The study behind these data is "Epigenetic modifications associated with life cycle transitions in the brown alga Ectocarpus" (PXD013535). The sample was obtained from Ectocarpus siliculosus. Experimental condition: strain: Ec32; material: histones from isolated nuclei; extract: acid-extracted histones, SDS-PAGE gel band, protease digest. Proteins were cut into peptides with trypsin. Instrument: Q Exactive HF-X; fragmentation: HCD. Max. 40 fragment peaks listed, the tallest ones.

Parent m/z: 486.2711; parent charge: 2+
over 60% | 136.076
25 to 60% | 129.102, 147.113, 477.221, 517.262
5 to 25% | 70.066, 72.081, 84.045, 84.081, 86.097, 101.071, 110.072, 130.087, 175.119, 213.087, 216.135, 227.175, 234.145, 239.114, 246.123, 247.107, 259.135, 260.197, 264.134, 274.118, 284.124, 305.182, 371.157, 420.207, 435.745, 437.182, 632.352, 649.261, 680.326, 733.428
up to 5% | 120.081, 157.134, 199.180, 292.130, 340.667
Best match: THGMLVVSK [99%]
Formula: C42H74N12O12S; Precursor mass error: +0.7 ppm; Matched intensity: 30%
Assignments: 129.10 is y1-H2O | 147.11 is y1 | 234.15 is y2 | 86.10 is immonium L/I | 84.08 is immonium K-NH3 | 239.11 is b2 | 130.09 is y1-NH3 | 72.08 is immonium V | 435.75 is y8++ | 110.07 is immonium H | 733.43 is y7 | 216.14 is y2-H2O
Probably mixed in: QYYPDASK/2 at m/z 486.23, with 292.13 is b2 | 305.18 is y3 | 420.21 is y4 | 517.26 is y5 | 680.33 is y6